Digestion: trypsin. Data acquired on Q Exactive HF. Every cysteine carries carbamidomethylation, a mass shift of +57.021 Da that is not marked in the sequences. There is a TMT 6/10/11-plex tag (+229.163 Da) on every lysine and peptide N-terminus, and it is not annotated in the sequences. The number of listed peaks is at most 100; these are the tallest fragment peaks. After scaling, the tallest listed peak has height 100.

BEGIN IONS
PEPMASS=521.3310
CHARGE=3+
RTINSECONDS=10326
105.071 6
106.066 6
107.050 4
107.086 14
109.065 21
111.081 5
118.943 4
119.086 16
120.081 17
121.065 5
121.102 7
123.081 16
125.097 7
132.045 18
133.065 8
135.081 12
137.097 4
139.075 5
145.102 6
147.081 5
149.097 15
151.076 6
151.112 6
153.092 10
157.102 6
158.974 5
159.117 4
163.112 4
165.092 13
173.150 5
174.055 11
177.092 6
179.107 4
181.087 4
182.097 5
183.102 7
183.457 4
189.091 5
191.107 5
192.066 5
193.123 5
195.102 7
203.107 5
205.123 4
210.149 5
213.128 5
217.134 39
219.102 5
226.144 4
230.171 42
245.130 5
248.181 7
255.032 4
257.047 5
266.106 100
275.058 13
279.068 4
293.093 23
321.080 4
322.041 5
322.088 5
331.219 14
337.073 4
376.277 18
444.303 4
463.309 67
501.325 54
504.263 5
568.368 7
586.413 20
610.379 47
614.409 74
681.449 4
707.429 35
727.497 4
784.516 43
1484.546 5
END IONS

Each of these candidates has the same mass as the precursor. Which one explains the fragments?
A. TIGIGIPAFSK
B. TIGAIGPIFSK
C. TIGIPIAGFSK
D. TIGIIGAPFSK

Chosen: D (TIGIIGAPFSK). b and y ions that find a matching peak: 8 for A, 6 for B, 7 for C and 10 for D.

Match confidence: almost certain
Ion assignments: 120.081 [Imm-F] | 230.171 [cleaved tag] | 331.219 [b1] | 376.277 [y1] | 444.303 [b2] | 463.309 [y2] | 501.325 [b3] | 586.413 [a4] | 610.379 [y3] | 614.409 [b4] | 707.429 [y4] | 727.497 [b5] | 784.516 [b6]